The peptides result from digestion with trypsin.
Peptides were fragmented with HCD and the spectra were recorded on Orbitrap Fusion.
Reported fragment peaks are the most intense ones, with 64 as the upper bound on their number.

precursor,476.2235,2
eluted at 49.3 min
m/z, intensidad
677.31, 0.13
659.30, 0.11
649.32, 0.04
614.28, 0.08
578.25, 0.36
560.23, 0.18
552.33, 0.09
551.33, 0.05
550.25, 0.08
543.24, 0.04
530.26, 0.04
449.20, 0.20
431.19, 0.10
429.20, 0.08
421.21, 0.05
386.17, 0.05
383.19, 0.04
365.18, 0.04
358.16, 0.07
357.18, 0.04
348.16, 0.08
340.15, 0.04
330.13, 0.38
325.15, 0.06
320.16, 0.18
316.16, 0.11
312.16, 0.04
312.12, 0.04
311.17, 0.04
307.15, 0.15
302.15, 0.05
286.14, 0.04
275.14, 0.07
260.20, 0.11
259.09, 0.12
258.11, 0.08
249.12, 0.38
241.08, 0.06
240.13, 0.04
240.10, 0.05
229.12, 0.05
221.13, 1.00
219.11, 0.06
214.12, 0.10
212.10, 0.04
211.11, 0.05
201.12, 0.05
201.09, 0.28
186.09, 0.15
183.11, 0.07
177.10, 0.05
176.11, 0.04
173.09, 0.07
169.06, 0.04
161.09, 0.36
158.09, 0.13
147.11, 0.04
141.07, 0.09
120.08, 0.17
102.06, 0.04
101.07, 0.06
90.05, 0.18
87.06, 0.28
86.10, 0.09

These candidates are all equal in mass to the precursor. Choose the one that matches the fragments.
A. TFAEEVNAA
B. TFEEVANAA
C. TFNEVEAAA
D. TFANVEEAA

A - TFAEEVNAA. Matching b and y ions: 8 for A, 5 for B, 3 for C and 4 for D.

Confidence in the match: firm
Peak identities: y1 = 90.05 | y2 = 161.09 | y3 = 275.14 | b2 = 249.12 | b3 = 320.16 | b4 = 449.20 | b5 = 578.25 | b6 = 677.31 | y3-NH3 = 258.11 | y4-NH3 = 357.18 | y6-H2O = 614.28 | b3-H2O = 302.15 | b4-H2O = 431.19 | b5-H2O = 560.23 | b6-H2O = 659.30 | a2 = 221.13 | a4 = 421.21 | a5 = 550.25 | a6 = 649.32 | int NA-CO = 158.09 | int AE-CO = 173.09 | int NA = 186.09 | int AE = 201.09 | int EV-CO = 201.12 | int EV-H2O = 211.11 | int VN = 214.12 | int FA = 219.11 | int EV = 229.12 | int EE-H2O = 241.08 | int EE = 259.09 | int AEE-H2O = 312.12 | int AEE = 330.13 | int EEV-H2O = 340.15 | int FAE = 348.16 | int EEV = 358.16 | int AEEV = 429.20 | immonium N = 87.06 | immonium E = 102.06 | immonium F = 120.08